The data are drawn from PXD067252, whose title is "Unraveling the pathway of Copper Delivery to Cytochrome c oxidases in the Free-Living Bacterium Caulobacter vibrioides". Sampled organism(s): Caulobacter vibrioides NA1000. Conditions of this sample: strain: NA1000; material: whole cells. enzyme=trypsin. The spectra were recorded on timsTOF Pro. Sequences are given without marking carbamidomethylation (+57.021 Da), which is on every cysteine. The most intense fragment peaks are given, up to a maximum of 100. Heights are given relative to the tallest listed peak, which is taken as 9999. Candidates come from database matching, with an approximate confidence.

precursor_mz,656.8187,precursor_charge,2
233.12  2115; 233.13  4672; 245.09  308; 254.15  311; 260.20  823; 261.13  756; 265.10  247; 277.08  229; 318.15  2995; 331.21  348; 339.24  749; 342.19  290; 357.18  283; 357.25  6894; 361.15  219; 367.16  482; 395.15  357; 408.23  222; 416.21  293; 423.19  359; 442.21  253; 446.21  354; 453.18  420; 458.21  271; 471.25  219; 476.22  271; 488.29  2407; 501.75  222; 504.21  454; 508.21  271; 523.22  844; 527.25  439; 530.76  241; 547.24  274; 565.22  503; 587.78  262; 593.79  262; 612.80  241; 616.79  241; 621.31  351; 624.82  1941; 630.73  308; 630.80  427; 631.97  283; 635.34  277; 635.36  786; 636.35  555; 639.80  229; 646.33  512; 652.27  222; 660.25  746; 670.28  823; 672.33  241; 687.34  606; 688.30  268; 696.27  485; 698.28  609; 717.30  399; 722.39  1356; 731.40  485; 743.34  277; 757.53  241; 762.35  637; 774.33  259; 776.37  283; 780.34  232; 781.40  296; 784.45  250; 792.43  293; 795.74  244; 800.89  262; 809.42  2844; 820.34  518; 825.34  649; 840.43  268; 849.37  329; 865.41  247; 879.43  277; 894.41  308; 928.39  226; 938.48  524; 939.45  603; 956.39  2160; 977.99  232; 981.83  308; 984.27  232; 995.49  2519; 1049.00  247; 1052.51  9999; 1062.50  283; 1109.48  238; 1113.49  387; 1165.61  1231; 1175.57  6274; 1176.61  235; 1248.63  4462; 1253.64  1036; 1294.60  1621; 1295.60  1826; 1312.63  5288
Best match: M[Oxidation]IGGESSFMPLK
Confidence in the match: firm, 99%
Lower-ranked matches: none
Modified residues: oxidation on M1
Calculated monoisotopic mass: 1311.6203 Da
Precursor mass error: +1.9 ppm
Share of listed intensity explained: 56%
Backbone bonds with an ion: 10 of 11
Source protein: Protein translocase subunit SecY (secY, A0A0H3C710)
Taxon: Caulobacter vibrioides
Order taken from the database: L11-K12
Fragment ions: a2+ (233.13), b3-CH4SO+ (254.15), y2+ (260.20), b2+ (261.13), b3+ (318.15), y3-H2O+ (339.24), internal IGGE (357.18), y3+ (357.25), a5+ (476.22), y4+ (488.29), b5+ (504.21), b6-CH4SO+ (527.25), p-CH4SO++ (624.82), y5+ (635.36), b7-H2O+ (660.25), y6+ (722.39), y7+ (809.42), b8+ (825.34), a9+ (928.39), y8+ (938.48), b9+ (956.39), y9+ (995.49), y10+ (1052.51), y11+ (1165.61), p+ (1312.63)